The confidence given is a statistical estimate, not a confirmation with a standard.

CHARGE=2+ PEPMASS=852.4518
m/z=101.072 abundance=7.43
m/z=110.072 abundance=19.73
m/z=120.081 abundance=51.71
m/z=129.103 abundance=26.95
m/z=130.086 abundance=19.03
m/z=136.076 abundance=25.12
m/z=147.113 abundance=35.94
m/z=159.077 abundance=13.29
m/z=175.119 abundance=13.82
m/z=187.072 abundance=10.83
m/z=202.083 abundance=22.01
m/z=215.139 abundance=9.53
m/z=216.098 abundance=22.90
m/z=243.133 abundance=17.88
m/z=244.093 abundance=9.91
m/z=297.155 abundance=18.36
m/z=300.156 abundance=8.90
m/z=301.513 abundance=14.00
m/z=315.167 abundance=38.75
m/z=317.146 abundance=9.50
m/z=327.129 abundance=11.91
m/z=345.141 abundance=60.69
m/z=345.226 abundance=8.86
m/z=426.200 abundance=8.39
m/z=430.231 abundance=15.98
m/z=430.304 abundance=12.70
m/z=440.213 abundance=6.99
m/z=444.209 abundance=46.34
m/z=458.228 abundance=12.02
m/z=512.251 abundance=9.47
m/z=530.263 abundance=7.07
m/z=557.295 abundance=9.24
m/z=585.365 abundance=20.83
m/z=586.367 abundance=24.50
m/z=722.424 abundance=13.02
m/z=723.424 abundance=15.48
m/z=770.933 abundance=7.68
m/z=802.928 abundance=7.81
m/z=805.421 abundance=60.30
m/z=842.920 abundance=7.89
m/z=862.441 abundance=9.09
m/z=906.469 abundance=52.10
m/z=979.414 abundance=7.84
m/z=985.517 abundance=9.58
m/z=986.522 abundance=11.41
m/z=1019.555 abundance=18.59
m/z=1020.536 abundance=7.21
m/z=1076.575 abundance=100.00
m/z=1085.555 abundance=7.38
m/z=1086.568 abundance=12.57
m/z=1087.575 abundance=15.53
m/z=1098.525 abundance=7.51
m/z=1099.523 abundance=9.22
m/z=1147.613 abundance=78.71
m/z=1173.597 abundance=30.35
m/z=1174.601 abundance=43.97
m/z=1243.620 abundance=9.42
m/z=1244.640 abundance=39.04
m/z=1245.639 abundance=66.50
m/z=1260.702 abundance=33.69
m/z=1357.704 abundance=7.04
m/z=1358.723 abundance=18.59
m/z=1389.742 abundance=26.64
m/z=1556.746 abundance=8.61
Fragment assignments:
y1 +R 175.119
y3 +GI 345.226
y7 805.421
y8 +T 906.469
y9 +L 1019.555
y10 +G 1076.575
y11 +A 1147.613
y12 +I 1260.702
y13 +E 1389.742
b2 +NS 202.083
b3 +I 315.167
b4 +E 444.209
b5 +I 557.295
b3-H2O 297.155
b4-H2O 426.200
internal EG-CO 159.077
internal EG 187.072
internal LT 215.139
internal IE 243.133
internal EGI 300.156
imm F 120.081
Leading candidate: NSIEIAGLTPSFEGIR (confidence 99%)
Modifications: none
Molecular formula: C75H122N20O25
Precursor mass error: +0.0 ppm
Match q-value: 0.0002
Measured neutral mass: 1702.889 Da
Order not shown by the fragments: N1-S2, P10-E13, G14-I15

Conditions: Digestion: trypsin. Instrument: Q Exactive; fragmentation: HCD.